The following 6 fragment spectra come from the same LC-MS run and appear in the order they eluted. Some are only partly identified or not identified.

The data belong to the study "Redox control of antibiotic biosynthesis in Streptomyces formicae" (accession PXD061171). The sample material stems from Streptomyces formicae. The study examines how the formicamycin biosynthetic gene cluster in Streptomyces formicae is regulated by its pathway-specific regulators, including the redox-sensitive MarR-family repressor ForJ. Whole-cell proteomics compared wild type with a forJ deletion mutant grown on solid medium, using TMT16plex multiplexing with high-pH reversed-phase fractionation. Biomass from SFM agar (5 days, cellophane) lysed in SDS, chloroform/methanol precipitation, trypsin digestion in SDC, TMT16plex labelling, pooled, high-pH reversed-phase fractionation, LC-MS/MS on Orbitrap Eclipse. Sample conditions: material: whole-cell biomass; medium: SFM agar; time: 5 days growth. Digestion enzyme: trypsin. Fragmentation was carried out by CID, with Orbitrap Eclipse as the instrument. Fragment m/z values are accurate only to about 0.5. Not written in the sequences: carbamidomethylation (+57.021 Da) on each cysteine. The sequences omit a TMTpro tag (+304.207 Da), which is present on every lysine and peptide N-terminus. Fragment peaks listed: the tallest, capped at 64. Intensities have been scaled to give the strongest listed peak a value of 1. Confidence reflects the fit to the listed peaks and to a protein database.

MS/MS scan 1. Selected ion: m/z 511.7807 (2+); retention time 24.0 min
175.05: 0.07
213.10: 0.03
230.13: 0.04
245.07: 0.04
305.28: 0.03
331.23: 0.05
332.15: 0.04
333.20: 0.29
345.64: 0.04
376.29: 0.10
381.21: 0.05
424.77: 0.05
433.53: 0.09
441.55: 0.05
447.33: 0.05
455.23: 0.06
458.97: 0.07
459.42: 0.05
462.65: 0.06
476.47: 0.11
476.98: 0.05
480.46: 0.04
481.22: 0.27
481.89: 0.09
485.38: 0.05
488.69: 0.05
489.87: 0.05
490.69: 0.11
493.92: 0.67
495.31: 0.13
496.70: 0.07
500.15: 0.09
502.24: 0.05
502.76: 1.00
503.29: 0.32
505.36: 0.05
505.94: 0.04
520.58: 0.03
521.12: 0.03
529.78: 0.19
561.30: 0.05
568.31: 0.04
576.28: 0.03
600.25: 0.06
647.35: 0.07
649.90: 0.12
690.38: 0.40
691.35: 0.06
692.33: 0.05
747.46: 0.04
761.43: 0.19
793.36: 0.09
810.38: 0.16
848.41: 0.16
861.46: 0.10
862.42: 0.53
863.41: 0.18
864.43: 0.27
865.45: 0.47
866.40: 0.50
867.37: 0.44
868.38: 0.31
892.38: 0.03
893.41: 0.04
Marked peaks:
y1 +R	175.05
y3 +AS	333.20
y5 +NE	576.28
y6 +A	647.35
b1 +A	376.29
b2 +A	447.33
b3 +N	561.30
b4 +E	690.38
b5 +A	761.43
b6 +S	848.41
y2-NH3	245.07
p-H2O(2+)	502.76
b4 M+1	691.35
Potential peptides:
1. AANEASR: 85%
2. none of these: 15%
Mods: only the fixed ones
Molecular formula: C35[13C]7H72N12[15N]2O15
Precursor mass error: -0.8 ppm
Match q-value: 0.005
Source protein: OpcA, an allosteric effector of glucose-6-phosphate dehydrogenase, actinobacterial (KY5_1862, A0A291Q515)
Neutral mass: 1021.547 Da
Residues the ladder does not order: none

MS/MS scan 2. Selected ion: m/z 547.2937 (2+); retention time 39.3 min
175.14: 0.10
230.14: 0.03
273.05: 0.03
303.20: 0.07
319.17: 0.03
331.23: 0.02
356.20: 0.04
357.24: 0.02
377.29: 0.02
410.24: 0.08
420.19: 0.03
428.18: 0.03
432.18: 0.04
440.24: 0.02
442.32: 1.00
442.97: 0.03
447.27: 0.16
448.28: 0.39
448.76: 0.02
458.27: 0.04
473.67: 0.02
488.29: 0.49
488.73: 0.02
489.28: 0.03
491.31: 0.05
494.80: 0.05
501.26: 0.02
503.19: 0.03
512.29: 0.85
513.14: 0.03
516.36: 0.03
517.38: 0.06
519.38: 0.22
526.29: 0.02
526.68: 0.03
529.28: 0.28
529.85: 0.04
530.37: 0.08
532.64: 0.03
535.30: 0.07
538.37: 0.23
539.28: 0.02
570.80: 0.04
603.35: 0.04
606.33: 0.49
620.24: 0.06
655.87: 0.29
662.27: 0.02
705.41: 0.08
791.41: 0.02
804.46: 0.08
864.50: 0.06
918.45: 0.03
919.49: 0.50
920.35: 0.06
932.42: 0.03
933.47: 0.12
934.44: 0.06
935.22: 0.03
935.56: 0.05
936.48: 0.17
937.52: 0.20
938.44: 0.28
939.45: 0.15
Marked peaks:
y1 +R	175.14
y4 +VVD	488.29
y5 +D	603.35
b2 +GE	491.31
b3 +D	606.33
b4 +V	705.41
b5 +V	804.46
b6 +D	919.49
p-H2O(2+)	538.37
b6 M+1	920.35
Potential peptides:
1. GEDVVDR: 65%
2. none of these: 35%
Neutral mass: 1092.573 Da

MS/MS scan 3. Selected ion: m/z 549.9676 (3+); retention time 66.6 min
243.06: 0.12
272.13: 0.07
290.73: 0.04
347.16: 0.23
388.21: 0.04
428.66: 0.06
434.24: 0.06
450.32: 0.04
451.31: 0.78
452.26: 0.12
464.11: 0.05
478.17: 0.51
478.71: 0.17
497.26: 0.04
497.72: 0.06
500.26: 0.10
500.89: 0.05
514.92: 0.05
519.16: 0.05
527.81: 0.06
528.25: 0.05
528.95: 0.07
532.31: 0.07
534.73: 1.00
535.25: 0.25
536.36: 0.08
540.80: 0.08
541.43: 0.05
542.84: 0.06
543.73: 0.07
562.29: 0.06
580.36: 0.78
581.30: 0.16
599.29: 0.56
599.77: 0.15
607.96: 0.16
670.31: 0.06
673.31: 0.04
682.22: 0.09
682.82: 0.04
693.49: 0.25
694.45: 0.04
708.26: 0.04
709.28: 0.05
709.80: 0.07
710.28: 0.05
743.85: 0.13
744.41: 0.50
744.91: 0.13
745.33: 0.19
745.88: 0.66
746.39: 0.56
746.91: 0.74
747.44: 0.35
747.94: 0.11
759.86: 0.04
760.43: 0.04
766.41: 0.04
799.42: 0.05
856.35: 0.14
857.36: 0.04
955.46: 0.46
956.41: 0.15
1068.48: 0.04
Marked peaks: no ion series assigned
Potential peptides: none found
Neutral mass: 1646.881 Da

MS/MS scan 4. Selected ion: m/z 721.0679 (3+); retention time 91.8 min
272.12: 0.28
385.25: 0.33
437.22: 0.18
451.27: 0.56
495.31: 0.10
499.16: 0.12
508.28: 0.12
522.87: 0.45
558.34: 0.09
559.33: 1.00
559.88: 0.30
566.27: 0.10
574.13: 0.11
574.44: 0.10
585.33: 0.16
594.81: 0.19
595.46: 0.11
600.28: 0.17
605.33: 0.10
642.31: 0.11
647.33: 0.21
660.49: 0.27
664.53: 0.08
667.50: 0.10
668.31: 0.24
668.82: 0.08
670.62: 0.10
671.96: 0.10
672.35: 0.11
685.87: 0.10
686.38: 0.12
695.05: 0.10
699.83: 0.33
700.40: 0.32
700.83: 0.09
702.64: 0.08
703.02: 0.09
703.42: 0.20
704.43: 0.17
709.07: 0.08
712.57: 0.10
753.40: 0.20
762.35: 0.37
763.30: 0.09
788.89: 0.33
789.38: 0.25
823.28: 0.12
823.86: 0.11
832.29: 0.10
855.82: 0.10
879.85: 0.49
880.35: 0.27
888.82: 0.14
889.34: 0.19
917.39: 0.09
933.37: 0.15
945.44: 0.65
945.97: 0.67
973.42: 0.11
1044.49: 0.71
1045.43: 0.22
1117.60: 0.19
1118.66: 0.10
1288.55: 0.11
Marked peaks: no ion series assigned
Potential peptides: no confident match
Neutral mass: 2160.182 Da

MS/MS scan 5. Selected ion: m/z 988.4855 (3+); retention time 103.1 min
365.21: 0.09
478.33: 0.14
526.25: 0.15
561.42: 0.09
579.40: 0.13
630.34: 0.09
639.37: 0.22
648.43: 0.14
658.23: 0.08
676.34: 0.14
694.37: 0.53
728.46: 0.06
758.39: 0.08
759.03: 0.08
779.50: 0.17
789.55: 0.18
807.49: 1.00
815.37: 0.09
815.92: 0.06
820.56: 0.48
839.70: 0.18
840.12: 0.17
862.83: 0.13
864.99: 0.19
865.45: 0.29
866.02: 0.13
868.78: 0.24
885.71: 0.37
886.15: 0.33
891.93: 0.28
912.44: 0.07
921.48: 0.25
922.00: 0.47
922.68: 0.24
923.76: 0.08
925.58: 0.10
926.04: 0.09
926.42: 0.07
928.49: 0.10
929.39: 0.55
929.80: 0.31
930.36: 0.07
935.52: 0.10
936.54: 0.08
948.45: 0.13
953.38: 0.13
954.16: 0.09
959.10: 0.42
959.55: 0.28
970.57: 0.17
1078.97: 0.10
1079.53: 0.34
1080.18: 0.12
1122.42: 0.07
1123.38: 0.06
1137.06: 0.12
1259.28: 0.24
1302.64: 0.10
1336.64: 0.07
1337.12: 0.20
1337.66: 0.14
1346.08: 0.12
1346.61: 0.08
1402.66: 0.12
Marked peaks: no ion series assigned
Potential peptides: no reliable match
Neutral mass: 2962.435 Da

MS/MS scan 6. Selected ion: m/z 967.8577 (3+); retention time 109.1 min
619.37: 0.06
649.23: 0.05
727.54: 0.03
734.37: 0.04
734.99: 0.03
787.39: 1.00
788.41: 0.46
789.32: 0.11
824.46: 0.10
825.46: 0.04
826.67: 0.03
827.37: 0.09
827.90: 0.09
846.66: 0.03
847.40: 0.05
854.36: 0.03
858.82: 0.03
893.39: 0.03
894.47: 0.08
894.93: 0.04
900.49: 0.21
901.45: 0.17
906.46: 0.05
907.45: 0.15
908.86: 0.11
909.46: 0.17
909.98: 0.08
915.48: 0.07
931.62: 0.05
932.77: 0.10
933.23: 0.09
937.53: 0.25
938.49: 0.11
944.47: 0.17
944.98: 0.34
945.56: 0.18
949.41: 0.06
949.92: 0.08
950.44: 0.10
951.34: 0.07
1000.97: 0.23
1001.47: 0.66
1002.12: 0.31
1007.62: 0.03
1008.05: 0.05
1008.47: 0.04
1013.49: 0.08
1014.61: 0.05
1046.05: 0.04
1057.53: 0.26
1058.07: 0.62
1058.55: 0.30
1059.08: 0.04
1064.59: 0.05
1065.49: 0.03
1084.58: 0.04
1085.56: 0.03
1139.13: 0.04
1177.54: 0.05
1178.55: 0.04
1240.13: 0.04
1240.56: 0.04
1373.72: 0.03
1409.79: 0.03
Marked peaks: no ion series assigned
Potential peptides: unidentified
Neutral mass: 2900.551 Da